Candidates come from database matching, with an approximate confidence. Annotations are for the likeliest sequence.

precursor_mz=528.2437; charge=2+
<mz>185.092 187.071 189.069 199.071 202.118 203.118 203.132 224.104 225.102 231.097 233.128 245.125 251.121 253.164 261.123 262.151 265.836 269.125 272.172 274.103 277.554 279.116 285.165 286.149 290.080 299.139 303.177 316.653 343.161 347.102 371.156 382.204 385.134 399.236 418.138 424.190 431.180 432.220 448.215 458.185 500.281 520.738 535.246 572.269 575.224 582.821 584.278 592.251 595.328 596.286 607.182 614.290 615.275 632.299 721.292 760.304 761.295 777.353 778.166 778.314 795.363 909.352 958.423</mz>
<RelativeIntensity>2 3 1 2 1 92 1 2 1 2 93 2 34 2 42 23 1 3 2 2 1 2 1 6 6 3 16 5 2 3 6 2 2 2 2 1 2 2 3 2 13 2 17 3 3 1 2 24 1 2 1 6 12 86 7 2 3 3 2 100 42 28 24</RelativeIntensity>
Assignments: y2 +SR (262.151) | y4 +GE (448.215) | y5 +S (535.246) | y6 +P (632.299) | y6^2 (316.653) | y7 +Y (795.363) | y8 +Y (958.423) | b2 +PY (261.123) | b3 +Y (424.190) | y2-17 (245.125) | y6-18 (614.290) | y6-17 (615.275) | y7-18 (777.353) | a2 (233.128) | internal-PS (185.092) | internal-GE (187.071) | internal-SGE (274.103) | internal-PSGE (371.156) | internal-PSGES (458.185)
Possible peptides:
1) PYYPSGESR (confident, 99%)
Precursor mass error: +0.8 ppm; Matched intensity: 49%; Cleavages seen: 6 of 8; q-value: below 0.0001; From protein: Uncharacterized protein (LMXM_03_0140, E9AJP9); Neutral mass: 1054.473 Da
Looks chimeric with: FMGEC[Carbamidomethyl]EQR, 2+, precursor 528.72. Ions: b2 (279.116) | y2 (303.177) | y3 (432.220) | y4 (592.251) | y5 (721.292) | y6 (778.314) | y7 (909.352)

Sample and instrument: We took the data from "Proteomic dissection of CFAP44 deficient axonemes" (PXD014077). Biological source: Leishmania mexicana MHOM/GT/2001/U1103. Sample conditions: strain: MHOM/GT/2001/U1103 Cas9 T7; material: flagellar skeletons (axonemes) of promastigotes; genotype: parental (Cas9 T7); extract: detergent- and salt-insoluble flagellar skeleton fraction. Protease used: trypsin. Recorded with HCD fragmentation (instrument: Q Exactive).